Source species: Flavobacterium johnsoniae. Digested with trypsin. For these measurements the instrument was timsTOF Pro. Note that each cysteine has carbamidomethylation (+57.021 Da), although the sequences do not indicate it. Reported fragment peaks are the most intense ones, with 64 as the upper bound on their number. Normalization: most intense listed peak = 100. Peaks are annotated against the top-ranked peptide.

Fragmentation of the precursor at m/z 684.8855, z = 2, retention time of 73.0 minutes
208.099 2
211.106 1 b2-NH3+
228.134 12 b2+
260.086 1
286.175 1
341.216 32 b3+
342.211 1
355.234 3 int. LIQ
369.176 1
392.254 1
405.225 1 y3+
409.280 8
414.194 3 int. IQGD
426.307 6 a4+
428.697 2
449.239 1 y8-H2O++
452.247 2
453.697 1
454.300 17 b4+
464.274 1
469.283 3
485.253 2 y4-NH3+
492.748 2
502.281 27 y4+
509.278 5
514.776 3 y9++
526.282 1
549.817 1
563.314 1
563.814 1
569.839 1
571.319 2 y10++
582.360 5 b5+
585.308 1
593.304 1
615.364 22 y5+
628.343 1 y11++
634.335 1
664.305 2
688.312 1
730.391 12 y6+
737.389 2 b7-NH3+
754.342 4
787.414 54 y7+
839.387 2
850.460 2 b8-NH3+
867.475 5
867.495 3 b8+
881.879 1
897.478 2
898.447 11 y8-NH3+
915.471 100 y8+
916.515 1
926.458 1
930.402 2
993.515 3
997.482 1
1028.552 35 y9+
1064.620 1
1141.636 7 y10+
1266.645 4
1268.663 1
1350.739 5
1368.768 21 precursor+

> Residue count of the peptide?
12 residues in total.

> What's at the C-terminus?
The residue is arginine (R).

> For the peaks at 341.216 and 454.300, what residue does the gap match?
A difference of 113.084 is observed; it matches leucine or isoleucine (L/I), residue mass 113.084.

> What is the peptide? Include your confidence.
LNLIQGDIPVMR - near certain

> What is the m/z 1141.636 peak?
The ion observed at m/z 1141.636 is y10+. It represents the last 10 residues (LIQGDIPVMR), charge 1+.

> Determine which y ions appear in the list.
y3, y4, y5, y6, y7, y8, y9, y10 and y11.